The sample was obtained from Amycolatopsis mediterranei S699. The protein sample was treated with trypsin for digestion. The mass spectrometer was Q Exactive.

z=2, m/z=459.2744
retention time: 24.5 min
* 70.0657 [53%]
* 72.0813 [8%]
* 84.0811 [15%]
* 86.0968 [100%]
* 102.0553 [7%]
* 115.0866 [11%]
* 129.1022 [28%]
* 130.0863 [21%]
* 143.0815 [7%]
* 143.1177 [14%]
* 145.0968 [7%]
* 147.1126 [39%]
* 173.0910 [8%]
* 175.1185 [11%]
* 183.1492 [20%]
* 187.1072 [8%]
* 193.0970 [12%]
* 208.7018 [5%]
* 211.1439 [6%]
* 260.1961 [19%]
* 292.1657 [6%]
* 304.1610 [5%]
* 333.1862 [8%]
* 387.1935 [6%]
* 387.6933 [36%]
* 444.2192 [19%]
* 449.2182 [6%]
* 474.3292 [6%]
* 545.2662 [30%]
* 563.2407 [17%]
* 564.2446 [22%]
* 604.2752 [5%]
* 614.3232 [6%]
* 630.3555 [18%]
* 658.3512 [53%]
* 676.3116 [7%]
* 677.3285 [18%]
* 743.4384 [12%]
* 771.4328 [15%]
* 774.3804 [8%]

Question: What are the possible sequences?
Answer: RTADTIIK
Estimated probability: 0.98
Alternatives: none found

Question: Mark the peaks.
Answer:
84.0811	imm(K-NH3)
86.0968	imm(L/I)
129.1022	y1-H2O
130.0863	y1-NH3
145.0968	internal TA-CO
147.1126	y1
173.0910	internal TA
260.1961	y2
444.2192	b4
474.3292	y4
545.2662	b5
630.3555	a6
658.3512	b6
743.4384	a7
771.4328	b7

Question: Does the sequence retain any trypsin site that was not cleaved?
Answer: n = 1; after R1.

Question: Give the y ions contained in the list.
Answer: y1, y2 and y4.

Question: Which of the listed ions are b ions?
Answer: b4, b5, b6 and b7.